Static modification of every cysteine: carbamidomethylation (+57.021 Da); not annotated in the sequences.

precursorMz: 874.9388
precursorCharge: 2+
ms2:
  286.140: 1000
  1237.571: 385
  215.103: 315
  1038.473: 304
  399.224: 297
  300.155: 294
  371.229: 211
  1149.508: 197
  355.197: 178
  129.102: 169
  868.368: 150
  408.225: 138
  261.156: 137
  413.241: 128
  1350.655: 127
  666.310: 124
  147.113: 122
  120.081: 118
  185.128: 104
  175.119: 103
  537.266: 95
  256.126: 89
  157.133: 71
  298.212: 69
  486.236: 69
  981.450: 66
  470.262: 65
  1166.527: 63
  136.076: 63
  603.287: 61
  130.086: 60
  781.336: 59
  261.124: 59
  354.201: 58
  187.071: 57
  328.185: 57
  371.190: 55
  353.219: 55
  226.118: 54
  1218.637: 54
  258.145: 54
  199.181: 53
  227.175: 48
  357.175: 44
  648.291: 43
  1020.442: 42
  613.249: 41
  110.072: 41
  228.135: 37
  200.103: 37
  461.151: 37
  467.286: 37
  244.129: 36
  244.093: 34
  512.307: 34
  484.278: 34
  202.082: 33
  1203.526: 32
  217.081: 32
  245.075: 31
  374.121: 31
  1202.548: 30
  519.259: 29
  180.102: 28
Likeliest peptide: VDALIAQGLSDEEFNK
Chance of being right: 0.99
Other possibilities: none
Chemical formula: C76H121N19O28
Error: +0.1 ppm
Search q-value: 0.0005
Observed mass: 1747.863 Da
Termini: one end was not made by the enzyme
Order not fixed by the main ion series: V1-D2
Assigned peaks: imm F (120.081), y1-18 (129.102), y1-17 (130.086), y1 (147.113), AL-28 internal (157.133), AL internal (185.128), DA internal (187.071), LI-28 internal (199.181), AQ internal (200.103), b2 (215.103), DE-28 internal (217.081), LI internal (227.175), y2-17 (244.129), DE internal (245.075), a3 (258.145), y2 (261.156), b3 (286.140), ALI internal (298.212), DAL internal (300.155), a4 (371.229), DEE internal (374.121), b4 (399.224), y3 (408.225), DALI internal (413.241), SDEE internal (461.151), b5 (512.307), y4-18 (519.259), y4 (537.266), y5 (666.310), y6 (781.336), y7 (868.368), y8 (981.450), y9 (1038.473), y10-17 (1149.508), y10 (1166.527), y11 (1237.571), y12 (1350.655)

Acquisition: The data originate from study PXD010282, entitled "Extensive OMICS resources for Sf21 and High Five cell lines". The study's record names Spodoptera frugiperda and Trichoplusia ni. Sample details: strain: Sf21; material: cells; extract: tryptic peptides, high pH reversed-phase prefractionated; method: MaxQuant Andromeda peak list, HCD FTMS. Proteolysis: trypsin. Charge deconvolution was applied to those fragments whose charge was readable.